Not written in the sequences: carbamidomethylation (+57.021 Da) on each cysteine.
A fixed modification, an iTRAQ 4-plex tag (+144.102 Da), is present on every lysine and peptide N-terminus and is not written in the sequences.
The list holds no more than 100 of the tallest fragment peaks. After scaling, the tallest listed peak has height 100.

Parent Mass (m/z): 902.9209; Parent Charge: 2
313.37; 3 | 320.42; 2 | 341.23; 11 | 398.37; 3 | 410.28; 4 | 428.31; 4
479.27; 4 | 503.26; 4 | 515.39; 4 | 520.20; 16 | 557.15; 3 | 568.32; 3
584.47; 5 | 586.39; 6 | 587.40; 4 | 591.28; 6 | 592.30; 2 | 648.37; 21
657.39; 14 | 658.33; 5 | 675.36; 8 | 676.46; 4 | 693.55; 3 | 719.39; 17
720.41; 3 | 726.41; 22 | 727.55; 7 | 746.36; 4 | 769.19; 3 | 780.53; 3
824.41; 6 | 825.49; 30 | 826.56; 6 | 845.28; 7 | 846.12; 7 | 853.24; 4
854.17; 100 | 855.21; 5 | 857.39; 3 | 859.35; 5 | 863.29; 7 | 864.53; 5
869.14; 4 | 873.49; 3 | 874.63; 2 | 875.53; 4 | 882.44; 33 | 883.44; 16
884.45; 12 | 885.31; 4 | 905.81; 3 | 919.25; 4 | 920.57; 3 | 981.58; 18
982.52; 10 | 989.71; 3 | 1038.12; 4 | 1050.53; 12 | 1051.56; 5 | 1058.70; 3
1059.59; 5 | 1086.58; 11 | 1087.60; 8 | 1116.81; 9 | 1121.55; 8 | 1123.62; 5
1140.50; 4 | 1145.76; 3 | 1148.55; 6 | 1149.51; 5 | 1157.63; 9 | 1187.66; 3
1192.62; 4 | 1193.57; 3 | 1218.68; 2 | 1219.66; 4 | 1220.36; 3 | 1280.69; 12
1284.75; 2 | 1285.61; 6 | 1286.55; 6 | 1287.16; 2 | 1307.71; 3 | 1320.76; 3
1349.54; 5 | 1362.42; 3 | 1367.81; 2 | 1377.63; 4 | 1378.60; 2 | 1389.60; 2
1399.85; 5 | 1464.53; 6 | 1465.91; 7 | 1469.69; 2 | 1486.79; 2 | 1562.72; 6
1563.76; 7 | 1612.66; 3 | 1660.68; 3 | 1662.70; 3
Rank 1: PVSSAAS[+79.9663]VYAGAGGSGSR
ID confidence: 99%
Could also be: none in contention
Modified residues: phosphorylation on S7; Calculated mass: 1803.8274 Da; Bonds covered: 13 of 17; Source protein: Keratin, type I cytoskeletal 18 (KRT18, P05783); Species: Homo sapiens; Precursor neutral mass: 1803.827 Da; Residues whose order the peaks leave open: G13-S15, G16-R18
What each peak is: 520.20 = y6, 591.28 = y7, 648.37 = y8, 719.39 = y9, 882.44 = y10, 981.58 = y11, 1148.55 = y12, 1377.63 = y15, 1563.76 = y17, 341.23 = b2, 428.31 = b3, 515.39 = b4, 586.39 = b5, 657.39 = b6, 824.41 = b7, 1086.58 = b9, 1157.63 = b10, 1285.61 = b12, 1486.79 = b15, 503.26 = y6-NH3, 1050.53 = y12-H3PO4, 1121.55 = y13-H3PO4, 1192.62 = y14-H3PO4, 410.28 = b3-H2O, 568.32 = b5-H2O, 726.41 = b7-H3PO4, 825.49 = b8-H3PO4, 1059.59 = b10-H3PO4, 1187.66 = b12-H3PO4, 1612.66 = b17-H2O, 313.37 = a2, 854.17 = parent-H3PO4(2+), 592.30 = y7+i, 658.33 = b6+i, 720.41 = y9+i, 727.55 = b7-H3PO4+i, 826.56 = b8-H3PO4+i, 883.44 = y10+i, 982.52 = y11+i, 1051.56 = y12-H3PO4+i, 1087.60 = b9+i, 1149.51 = y12+i, 1193.57 = y14-H3PO4+i, 1378.60 = y15+i

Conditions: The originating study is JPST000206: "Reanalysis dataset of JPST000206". The sample material stems from Homo sapiens. Recorded for this sample: strain: HCT116; material: cells; extract: IMAC phosphopeptide enrichment; itraq mix: metastatic clone (116, 117) and non-metastatic parent clone (114, 115). The protease used was trypsin. MS/MS acquired on LTQ Orbitrap Velos. Fragment m/z values are accurate only to about 0.5.